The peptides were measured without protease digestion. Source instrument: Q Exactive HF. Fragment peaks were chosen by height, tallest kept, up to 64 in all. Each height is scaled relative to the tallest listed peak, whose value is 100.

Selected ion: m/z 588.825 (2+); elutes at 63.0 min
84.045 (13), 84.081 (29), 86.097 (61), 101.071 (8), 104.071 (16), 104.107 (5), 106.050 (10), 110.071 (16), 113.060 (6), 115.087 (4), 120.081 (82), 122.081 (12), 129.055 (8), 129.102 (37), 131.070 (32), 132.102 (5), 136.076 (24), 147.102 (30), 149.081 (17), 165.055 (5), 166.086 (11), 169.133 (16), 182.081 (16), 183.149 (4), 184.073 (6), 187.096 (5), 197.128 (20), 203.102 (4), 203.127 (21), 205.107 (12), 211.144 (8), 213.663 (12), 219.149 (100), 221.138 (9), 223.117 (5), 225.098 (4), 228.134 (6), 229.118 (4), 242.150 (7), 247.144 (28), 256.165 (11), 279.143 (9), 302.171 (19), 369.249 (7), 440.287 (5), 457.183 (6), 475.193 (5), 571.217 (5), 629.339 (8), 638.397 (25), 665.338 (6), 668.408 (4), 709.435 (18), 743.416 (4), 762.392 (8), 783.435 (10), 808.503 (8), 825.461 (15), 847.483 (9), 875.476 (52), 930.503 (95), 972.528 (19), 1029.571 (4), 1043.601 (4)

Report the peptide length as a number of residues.
Its length is 10 residues.

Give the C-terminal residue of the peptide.
It is serine (S).

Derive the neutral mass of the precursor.
First m/z − 1.00728, then × 2: 1175.635 Da.

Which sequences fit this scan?
FVFDRPLPVS [99%]

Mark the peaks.
106.050 y(1) +S; 302.171 y(3) +PV; 668.408 y(6) +RPL; 783.435 y(7) +D; 930.503 y(8) +F; 1029.571 y(9) +V; 247.144 b(2) +FV; 665.338 b(5) +FDR; 762.392 b(6) +P; 875.476 b(7) +L; 972.528 b(8) +P; 219.149 a(2); 847.483 a(7); 169.133 internal PV-28; 183.149 internal PL-28; 197.128 internal PV; 211.144 internal PL; 86.097 immonium L/I; 120.081 immonium F

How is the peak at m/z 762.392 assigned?
Assignment for m/z 762.392: b(6), i.e. the first 6 residues (FVFDRP), charge 1+.